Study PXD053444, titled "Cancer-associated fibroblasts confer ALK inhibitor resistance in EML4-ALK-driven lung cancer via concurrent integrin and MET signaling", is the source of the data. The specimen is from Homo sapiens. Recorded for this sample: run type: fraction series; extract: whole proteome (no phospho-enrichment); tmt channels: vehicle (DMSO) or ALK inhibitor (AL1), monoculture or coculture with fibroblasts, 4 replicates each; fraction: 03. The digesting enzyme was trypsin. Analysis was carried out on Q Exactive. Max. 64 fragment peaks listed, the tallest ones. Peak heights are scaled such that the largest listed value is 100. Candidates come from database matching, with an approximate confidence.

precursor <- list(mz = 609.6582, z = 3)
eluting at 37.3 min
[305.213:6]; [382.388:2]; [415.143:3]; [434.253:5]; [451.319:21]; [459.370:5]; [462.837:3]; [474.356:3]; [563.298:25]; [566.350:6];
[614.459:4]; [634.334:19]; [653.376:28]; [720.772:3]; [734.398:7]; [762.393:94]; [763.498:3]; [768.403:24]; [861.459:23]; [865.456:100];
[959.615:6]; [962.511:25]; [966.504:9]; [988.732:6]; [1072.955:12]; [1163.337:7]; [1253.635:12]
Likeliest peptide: (+304.21)-EEAQVTPDSDK(+304.21)
ID confidence: 0.99
Other candidates: none close
Monoisotopic mass: 1825.9555 Da
Cleavages seen: 10 of 10
Precursor neutral mass: 1825.953 Da
Order taken from the database: none
Labelled peaks:
m/z 865.456: y5
m/z 762.393: b4
m/z 653.376: y3
m/z 563.298: b2
m/z 962.511: b6
m/z 768.403: y4
m/z 861.459: b5
m/z 451.319: y1
m/z 634.334: b3
m/z 966.504: y6
m/z 734.398: a4
m/z 566.350: y2
m/z 305.213: cleaved tag
m/z 434.253: b1
m/z 415.143: int. PDSD